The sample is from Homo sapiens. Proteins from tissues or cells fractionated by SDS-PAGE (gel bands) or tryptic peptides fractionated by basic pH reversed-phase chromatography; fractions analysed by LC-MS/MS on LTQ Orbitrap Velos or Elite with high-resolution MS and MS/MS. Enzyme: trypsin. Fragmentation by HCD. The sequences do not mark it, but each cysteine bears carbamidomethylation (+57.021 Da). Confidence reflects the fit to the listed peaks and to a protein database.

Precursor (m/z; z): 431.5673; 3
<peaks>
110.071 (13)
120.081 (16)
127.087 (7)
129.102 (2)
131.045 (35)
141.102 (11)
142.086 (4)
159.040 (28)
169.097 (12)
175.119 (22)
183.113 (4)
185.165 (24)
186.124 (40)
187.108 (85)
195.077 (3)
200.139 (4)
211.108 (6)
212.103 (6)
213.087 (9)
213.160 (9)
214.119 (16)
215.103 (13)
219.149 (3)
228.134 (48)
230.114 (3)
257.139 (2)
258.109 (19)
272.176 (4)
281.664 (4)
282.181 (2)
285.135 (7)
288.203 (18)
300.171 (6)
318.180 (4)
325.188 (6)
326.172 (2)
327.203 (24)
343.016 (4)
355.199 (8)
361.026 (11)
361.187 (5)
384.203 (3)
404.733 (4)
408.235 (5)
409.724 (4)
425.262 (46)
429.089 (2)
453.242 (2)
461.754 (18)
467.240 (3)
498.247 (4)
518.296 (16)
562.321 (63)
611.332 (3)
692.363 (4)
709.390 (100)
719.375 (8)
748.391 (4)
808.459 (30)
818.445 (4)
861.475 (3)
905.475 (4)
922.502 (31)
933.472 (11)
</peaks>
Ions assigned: [(175.119, "y1 +R"), (288.203, "y2 +L"), (425.262, "y3 +H"), (562.321, "y4 +H"), (281.664, "y4++"), (709.390, "y5 +F"), (355.199, "y5++"), (808.459, "y6 +V"), (404.733, "y6++"), (922.502, "y7 +N"), (461.754, "y7++"), (518.296, "y8++ +I"), (159.040, "b1 +[Carbamyl]-D"), (258.109, "b2 +V"), (408.235, "y3-NH3"), (692.363, "y5-NH3"), (905.475, "y7-NH3"), (453.242, "y7-NH3++"), (131.045, "a1"), (230.114, "a2"), (185.165, "VI-CO internal"), (186.124, "NV-CO internal"), (200.139, "IN-CO internal"), (213.160, "VI internal"), (214.119, "NV internal"), (228.134, "IN internal"), (257.139, "FH-CO internal"), (285.135, "FH internal"), (327.203, "VIN internal"), (361.187, "NVF internal"), (384.203, "VFH internal"), (498.247, "NVFH internal"), (110.071, "imm(H)"), (120.081, "imm(F)")]
Possible sequences: {"[Carbamyl]-DVINVFHHLR": "99%"}
Modifications: carbamylation on the N-terminus
Monoisotopic mass: 1291.6786 Da
Intensity explained: 73%
Backbone bonds with an ion: 9 of 9
Protein: Cyclin-L1 (CCNL1, Q9UK58)
Location: 148-157
Organism: Homo sapiens
Observed mass: 1291.680 Da
Order taken from the database: none